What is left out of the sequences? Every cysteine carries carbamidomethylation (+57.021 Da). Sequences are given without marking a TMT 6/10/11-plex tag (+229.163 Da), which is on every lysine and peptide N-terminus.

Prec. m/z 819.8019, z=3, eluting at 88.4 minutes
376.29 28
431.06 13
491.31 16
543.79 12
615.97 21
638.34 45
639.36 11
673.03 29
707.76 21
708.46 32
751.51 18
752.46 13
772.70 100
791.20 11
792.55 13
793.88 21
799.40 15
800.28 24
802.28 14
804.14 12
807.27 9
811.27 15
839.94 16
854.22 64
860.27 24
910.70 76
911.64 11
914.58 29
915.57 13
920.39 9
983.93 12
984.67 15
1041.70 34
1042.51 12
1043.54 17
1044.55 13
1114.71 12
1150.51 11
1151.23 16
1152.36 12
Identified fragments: -
Sequence: unknown

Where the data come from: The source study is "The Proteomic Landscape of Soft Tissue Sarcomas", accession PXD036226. The material is from Homo sapiens. The sample: material: formalin-fixed paraffin-embedded tumour tissue; clinical group: soft tissue sarcoma; mixed: 10 sarcoma patient samples plus pooled reference; fraction: high-pH fraction 04. Protease for the digest: trypsin. Run on Orbitrap Fusion Lumos, fragmented with CID. Low-resolution MS/MS; allow 0.5 m/z on fragment masses.